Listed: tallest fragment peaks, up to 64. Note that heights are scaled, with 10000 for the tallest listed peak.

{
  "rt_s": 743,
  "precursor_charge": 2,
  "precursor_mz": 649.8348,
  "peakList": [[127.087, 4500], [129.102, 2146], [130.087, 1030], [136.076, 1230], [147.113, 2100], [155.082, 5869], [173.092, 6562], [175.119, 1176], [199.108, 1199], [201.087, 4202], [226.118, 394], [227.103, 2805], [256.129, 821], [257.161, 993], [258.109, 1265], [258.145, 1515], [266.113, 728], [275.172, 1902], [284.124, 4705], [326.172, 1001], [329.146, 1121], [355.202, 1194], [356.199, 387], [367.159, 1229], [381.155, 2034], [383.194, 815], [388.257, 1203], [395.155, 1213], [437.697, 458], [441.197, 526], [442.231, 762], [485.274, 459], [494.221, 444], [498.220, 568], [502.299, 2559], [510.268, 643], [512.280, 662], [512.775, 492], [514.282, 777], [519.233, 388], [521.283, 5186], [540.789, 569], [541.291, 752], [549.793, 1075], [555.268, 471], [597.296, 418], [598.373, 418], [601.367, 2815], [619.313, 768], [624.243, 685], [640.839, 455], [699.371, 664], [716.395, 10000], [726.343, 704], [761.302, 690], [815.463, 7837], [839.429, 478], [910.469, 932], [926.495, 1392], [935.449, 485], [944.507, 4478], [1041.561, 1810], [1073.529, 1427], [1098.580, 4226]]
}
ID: AEGPEVDVNLQK [0.99]
Modifications: none
Elemental formula: C55H91N15O21
Theoretical neutral mass: 1297.6514 Da
Precursor error: +2.8 ppm
Matched intensity: 81%
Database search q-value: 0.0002
Neutral mass: 1297.655 Da
Annotated peaks:
716.395 y6
815.463 y7
173.092 a2
155.082 internal GP
521.283 y9^2
284.124 internal EGP
127.087 internal GP-CO
944.507 y8
1098.580 y10
201.087 b2
601.367 y5
227.103 internal PE
502.299 y4
129.102 y1-H2O
147.113 y1
275.172 y2
1041.561 y9
258.145 y2-NH3
926.495 y8-H2O
258.109 b3
388.257 y3
199.108 internal PE-CO
329.146 internal DVN
549.793 y10^2
130.087 y1-NH3
326.172 internal PEV
257.161 y2-H2O
383.194 internal GPEV
442.231 internal DVNL
541.291 y10-H2O^2 iso1
266.113 internal EGP-H2O
699.371 y6-NH3
512.280 y9-H2O^2
540.789 y10-H2O^2
441.197 internal PEVD
512.775 y9-NH3^2
485.274 y4-NH3

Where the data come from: Sample conditions: strain: H9c2. Proteins were cut into peptides with trypsin. Fragmentation = HCD.